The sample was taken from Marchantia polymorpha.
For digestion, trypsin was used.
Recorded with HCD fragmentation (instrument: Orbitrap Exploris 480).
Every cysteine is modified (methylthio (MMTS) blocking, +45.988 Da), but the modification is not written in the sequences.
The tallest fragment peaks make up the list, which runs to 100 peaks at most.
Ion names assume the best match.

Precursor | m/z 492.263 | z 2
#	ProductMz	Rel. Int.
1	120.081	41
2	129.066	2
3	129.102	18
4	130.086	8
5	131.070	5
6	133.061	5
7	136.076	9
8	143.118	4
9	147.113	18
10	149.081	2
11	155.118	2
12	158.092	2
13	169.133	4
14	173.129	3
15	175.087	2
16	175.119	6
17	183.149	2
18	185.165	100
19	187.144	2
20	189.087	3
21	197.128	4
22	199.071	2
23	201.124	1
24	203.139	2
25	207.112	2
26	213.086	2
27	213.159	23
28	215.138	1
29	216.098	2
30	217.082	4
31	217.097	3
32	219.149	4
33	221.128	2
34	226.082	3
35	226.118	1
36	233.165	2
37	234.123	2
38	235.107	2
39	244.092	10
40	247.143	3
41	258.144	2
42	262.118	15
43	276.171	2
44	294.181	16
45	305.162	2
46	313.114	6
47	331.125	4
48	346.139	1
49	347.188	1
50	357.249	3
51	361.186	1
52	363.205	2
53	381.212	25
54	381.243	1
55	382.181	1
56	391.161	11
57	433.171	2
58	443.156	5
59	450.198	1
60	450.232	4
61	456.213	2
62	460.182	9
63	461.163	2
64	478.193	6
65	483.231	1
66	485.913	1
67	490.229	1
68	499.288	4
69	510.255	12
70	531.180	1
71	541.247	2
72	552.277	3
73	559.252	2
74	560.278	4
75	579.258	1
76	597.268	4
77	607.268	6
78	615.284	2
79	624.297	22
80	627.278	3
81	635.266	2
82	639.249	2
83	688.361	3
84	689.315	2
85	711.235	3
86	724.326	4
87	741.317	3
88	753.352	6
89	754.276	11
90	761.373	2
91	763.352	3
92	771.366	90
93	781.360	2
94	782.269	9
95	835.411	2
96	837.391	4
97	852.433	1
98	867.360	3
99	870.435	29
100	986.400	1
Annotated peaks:
147.11: y1 +K
294.18: y2 +F
381.21: y3 +S
510.26: y4 +E
624.30: y5 +N
771.37: y6 +F
870.44: y7 +V
213.16: b2 +IV
129.10: y1-H2O
130.09: y1-NH3
276.17: y2-H2O
363.21: y3-H2O
607.27: y5-NH3
753.35: y6-H2O
185.17: a2
189.09: ES-CO internal
199.07: ES-H2O internal
207.11: SF-CO internal
216.10: NE-CO internal
217.08: ES internal
217.10: SF-H2O internal
219.15: VF-CO internal
226.08: NE-H2O internal
234.12: FN-CO internal
235.11: SF internal
244.09: NE internal
247.14: VF internal
262.12: FN internal
313.11: NES-H2O internal
331.13: NES internal
361.19: VFN internal
391.16: FNE internal
478.19: FNES internal
490.23: VFNE internal
120.08: Imm-F
Possible identities:
1) IVFNESFK | 0.99
Calculated monoisotopic mass: 982.5124 Da; Explained intensity: 73%; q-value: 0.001; From protein: C2 NT-type domain-containing protein (AXG93_2884s1090, A0A176WNA3); Position in protein: 63-70; Order not fixed by the main ion series: none